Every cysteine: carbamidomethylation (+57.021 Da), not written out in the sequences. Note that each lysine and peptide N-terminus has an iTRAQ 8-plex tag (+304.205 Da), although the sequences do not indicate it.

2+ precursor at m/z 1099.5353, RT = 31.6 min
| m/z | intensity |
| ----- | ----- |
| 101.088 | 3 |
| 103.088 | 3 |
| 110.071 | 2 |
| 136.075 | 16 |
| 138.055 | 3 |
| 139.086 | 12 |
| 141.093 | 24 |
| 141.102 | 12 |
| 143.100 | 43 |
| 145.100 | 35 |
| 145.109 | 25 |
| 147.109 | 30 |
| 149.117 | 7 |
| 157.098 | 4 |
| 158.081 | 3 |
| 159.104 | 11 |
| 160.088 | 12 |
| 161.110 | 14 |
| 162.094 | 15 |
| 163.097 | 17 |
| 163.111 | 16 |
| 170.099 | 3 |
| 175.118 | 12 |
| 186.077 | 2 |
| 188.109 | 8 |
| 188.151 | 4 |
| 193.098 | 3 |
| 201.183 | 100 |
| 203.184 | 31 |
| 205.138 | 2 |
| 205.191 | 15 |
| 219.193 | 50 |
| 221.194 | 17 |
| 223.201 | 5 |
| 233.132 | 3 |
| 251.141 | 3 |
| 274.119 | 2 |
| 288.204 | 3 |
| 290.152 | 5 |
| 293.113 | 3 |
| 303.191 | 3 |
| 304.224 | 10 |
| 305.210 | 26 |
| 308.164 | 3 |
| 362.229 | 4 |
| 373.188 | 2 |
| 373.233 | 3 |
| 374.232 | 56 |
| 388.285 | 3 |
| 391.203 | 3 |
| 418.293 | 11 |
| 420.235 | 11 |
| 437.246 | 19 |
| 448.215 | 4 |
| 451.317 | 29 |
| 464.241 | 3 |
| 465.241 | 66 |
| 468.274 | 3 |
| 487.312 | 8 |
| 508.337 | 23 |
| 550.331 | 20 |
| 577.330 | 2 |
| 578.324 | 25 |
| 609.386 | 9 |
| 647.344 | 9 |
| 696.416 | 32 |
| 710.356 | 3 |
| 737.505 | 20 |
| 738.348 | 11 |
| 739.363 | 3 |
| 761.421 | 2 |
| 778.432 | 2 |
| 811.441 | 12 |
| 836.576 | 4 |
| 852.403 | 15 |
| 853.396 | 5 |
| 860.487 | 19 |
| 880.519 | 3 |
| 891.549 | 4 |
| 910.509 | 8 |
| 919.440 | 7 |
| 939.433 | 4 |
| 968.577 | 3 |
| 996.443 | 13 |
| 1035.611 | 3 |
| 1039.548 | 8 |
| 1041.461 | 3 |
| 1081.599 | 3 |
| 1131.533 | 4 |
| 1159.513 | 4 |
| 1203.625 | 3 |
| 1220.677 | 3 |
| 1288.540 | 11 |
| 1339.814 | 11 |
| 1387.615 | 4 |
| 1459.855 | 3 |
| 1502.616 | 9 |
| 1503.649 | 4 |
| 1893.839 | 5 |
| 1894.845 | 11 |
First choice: CICNSGYEVDSTGK 99%
Precursor mass error: -2.0 ppm; Matched intensity: 30%; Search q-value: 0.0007; Protein: Fibrillin-1 (FBN1, P35555); Position in protein: 748-761
Matched peaks:
136.075 → imm(Y)
305.210 → intact tag
437.246 → a1
451.317 → y1
465.241 → b1
508.337 → y2
550.331 → a2
578.324 → b2
609.386 → y3
696.416 → y4
710.356 → a3
738.348 → b3
811.441 → y5
852.403 → b4
910.509 → y6
939.433 → b5
996.443 → b6
1039.548 → y7
1159.513 → b7
1288.540 → b8
1387.615 → b9

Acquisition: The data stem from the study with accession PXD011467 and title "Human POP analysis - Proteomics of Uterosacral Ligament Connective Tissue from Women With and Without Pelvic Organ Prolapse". The origin of the sample is Homo sapiens. Sample details: material: uterosacral ligament connective tissue. Cleavage enzyme: trypsin. For these measurements the instrument was Q Exactive.